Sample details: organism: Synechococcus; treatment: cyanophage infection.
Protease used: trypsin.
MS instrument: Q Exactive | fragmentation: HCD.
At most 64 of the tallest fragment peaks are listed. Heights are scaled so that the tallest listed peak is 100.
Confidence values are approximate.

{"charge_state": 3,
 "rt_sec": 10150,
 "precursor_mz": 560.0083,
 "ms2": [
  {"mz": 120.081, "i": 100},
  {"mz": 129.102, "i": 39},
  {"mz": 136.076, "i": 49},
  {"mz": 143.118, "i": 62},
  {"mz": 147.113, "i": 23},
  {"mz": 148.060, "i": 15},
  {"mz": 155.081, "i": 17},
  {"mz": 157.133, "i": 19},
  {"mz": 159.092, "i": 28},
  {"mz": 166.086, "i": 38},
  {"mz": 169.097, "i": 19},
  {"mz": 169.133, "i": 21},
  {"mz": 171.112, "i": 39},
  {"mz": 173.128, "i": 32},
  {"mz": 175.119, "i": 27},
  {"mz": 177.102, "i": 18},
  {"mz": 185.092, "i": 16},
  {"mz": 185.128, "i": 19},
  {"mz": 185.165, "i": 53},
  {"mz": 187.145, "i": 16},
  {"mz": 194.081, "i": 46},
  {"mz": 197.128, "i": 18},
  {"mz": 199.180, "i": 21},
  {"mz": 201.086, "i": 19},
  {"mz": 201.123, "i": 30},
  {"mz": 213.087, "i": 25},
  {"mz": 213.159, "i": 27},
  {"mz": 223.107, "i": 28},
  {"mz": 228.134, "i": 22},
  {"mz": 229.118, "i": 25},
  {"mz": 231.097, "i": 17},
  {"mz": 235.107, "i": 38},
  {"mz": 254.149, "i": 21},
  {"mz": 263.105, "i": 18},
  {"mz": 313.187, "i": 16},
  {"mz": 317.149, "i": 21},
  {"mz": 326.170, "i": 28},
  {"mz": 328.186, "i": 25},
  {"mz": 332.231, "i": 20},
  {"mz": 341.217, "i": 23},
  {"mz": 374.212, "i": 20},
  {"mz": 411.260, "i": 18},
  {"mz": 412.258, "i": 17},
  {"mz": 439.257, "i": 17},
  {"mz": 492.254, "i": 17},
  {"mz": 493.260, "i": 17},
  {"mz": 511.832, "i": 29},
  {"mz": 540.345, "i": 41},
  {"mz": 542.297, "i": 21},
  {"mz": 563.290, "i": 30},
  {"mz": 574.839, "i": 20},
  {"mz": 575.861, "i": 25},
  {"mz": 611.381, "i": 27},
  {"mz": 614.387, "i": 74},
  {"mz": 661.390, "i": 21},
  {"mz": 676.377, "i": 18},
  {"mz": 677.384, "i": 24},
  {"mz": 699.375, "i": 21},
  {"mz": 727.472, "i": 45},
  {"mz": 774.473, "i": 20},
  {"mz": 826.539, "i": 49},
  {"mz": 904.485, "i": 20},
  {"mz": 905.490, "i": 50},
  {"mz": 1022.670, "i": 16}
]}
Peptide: ETLIAAGPVVLPELKK (confident)
Theoretical neutral mass: 1677.0077 Da
Share of listed intensity explained: 27%
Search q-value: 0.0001
Precursor neutral mass: 1677.003 Da
Fragment matches: y1 (147.113) | y5 (614.387) | y6 (727.472) | y7 (826.539) | y9 (1022.670) | y9^2+ (511.832) | y10^2+ (540.345) | y11^2+ (575.861) | y12^2+ (611.381) | b2 (231.097) | y1-H2O (129.102) | b2-H2O (213.087) | b3-H2O (326.170) | b4-H2O (439.257) | int. GPV (254.149) | int. IAAG (313.187)